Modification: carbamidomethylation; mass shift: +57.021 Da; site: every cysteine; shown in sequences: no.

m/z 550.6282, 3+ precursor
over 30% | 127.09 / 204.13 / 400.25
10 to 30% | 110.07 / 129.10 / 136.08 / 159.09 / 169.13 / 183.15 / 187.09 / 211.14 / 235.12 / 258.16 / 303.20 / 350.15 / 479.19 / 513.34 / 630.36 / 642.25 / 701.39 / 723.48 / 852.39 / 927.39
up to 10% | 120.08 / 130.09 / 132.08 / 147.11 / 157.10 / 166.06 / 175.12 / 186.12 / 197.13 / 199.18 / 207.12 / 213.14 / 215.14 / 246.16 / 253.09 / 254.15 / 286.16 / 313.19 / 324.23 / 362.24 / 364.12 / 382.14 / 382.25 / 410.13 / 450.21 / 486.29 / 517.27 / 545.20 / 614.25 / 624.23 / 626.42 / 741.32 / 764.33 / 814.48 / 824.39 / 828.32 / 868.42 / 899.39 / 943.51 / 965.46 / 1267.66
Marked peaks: 147.11 = y1, 204.13 = y2, 303.20 = y3, 400.25 = y4, 513.34 = y5, 626.42 = y6, 723.48 = y7, 362.24 = y7²⁺, 1267.66 = y11, 286.16 = b2, 764.33 = b6, 927.39 = b7, 129.10 = y1-H2O, 130.09 = y1-NH3, 186.12 = y2-H2O, 382.25 = y4-H2O, 258.16 = a2, 157.10 = internal VG, 169.13 = internal PV-CO, 183.15 = internal PL-CO, 197.13 = internal PV, 207.12 = internal PH-CO, 211.14 = internal PL, 235.12 = internal PH, 253.09 = internal HD, 254.15 = internal PVG, 324.23 = internal PLI, 350.15 = internal PHD, 364.12 = internal HDE-H2O, 382.14 = internal HDE, 479.19 = internal PHDE, 545.20 = internal HDEY, 642.25 = internal PHDEY, 110.07 = imm. H, 136.08 = imm. Y, 159.09 = imm. W
Proposed sequence: VWPHDEYPLIPVGK
Probability correct: 0.99
Modified residues: none
Formula: C80H116N18O20
Error: +0.9 ppm
Backbone bonds with an ion: 10 of 13
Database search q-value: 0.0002
Species: Apis mellifera
Order not shown by the fragments: V1-W2, H4-E6

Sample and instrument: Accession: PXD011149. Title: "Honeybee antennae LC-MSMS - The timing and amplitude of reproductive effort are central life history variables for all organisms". The sample derives from Apis mellifera. The digest was prepared with trypsin. Instrument = Q Exactive.